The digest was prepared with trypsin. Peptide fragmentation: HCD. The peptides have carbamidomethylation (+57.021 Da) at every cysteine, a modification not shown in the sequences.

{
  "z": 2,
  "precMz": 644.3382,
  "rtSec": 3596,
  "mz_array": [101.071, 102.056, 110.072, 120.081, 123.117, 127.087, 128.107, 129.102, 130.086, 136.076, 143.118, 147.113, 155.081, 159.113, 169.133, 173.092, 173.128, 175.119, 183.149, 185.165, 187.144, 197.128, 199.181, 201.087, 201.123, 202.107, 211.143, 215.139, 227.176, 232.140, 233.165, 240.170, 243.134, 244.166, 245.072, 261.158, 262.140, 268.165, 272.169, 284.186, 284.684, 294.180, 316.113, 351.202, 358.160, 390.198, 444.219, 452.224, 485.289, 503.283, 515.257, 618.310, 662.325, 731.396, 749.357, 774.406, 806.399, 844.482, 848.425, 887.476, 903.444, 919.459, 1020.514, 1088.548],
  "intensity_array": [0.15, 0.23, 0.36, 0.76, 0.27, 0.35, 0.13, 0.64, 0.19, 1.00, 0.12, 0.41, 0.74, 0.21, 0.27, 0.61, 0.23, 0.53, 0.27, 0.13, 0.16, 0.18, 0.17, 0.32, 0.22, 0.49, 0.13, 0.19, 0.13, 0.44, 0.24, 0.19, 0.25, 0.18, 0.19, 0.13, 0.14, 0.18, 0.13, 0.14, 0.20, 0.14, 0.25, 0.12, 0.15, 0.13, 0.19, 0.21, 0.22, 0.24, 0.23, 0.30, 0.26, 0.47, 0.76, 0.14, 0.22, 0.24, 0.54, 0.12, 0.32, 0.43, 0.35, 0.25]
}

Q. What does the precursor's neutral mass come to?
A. 1286.662 Da, calculated as (m/z − 1.00728) × 2.

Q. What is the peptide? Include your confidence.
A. GPITAVSFAPDGR, firm, 99%

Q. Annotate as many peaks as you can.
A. 120.081 is imm(F), 127.087 is a2, 155.081 is b2, 175.119 is y1, 232.140 is y2, 240.170 is a3, 268.165 is b3, 351.202 is b4-H2O, 444.219 is y4, 515.257 is y5, 662.325 is y6, 749.357 is y7, 848.425 is y8, 919.459 is y9, 1020.514 is y10

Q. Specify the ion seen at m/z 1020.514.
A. m/z 1020.514, ion y10, the last 10 residues (TAVSFAPDGR), charge 1+.

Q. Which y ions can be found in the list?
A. y1, y2, y4, y5, y6, y7, y8, y9 and y10.